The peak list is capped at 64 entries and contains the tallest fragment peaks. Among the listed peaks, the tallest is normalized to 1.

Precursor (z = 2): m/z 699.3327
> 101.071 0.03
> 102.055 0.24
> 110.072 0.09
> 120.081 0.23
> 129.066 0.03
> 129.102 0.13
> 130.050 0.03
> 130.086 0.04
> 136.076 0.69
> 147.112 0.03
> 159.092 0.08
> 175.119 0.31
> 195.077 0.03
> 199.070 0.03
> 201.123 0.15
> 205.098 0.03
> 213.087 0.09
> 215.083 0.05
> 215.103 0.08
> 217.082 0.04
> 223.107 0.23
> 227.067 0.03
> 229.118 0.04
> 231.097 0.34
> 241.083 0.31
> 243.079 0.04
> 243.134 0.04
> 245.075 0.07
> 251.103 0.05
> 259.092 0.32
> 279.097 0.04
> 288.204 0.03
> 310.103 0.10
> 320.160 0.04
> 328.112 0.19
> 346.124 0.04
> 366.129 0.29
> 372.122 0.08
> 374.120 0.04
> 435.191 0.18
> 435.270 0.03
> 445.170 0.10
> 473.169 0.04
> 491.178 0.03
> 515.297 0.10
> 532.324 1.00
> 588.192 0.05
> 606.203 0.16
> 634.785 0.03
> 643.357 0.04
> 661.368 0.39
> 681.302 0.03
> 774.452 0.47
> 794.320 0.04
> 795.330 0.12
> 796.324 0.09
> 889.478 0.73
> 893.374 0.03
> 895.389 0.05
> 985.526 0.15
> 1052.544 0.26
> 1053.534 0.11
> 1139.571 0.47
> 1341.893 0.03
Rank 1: EESYDLEPFLR [confident, 99%]
Error: -0.2 ppm
Backbone bonds with an ion: 9 of 10
Protein: Serpin B8 (SERPINB8, P50452)
Observed mass: 1396.651 Da
Fragment ions: y4 (532.324), y7 (889.478), immonium Y (136.076), y6 (774.452), y9 (1139.571), y5 (661.368), a2 (231.097), b2 (259.092), b2-H2O (241.083), y1 (175.119), SYD internal (366.129), y8 (1052.544), a1 (102.055), SY-CO internal (223.107), immonium F (120.081), b3-H2O (328.112), b5-H2O (606.203), DL-CO internal (201.123), y4-NH3 (515.297), SY internal (251.103), LE internal (243.134), YD internal (279.097), b3 (346.124), ES internal (217.082), DL internal (229.118), y5-H2O (643.357), y2 (288.204), y3 (435.270), ES-H2O internal (199.070), b4-H2O (491.178)

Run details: organism=Homo sapiens. The sample: run type: fraction series; strain: Hep3B; material: cells; health: hepatocellular carcinoma; method: Q Exactive, data-dependent LC-MS/MS; fraction: fraction 23. Fragmentation = HCD.